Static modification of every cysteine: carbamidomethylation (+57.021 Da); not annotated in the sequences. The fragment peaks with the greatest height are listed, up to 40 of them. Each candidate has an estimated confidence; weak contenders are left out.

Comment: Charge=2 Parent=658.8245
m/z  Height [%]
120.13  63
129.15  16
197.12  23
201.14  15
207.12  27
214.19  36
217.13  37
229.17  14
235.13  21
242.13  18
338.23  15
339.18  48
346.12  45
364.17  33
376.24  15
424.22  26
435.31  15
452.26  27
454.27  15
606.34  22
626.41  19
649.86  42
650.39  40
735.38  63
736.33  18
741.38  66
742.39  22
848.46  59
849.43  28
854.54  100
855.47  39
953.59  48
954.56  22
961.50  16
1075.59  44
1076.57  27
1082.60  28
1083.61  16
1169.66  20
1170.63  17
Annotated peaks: y4 = 454.27 | y6 +TA = 626.41 | y7 +D = 741.38 | y8 +I = 854.54 | y9 +V = 953.59 | y10 +E = 1082.60 | y11 +S = 1169.66 | b2 +FS = 235.13 | b3 +E = 364.17 | b11 = 1170.63 | y1-H2O = 129.15 | b2-H2O = 217.13 | b3-H2O = 346.12 | a2 = 207.12 | a4 = 435.31 | precursor-H2O++ = 649.86 | y7 isotope = 742.39 | y8 isotope = 855.47 | y9 isotope = 954.56 | y10 isotope = 1083.61
Rank 1: FSEVIDTAGSYK, probability 0.99
PTMs: none | Calculated mass: 1315.6296 Da | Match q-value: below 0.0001 | Protein: Uncharacterized protein (Nmar_1397, A9A3N1) | Location: 125-136 | Species: Nitrosopumilus maritimus | Precursor neutral mass: 1315.634 Da

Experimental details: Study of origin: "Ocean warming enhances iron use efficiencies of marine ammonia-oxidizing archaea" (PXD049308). The sample material stems from Nitrosopumilus maritimus SCM1. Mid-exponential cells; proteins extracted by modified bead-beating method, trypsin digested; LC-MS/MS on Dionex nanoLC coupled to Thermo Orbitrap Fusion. Experimental condition: strain: SCM1; material: whole cells; medium: trace metal clean medium with 1 mM ammonia. Enzyme used for proteolysis: trypsin. Source instrument: Orbitrap Fusion. Fragments were measured at unit resolution, so match them within 0.5 m/z.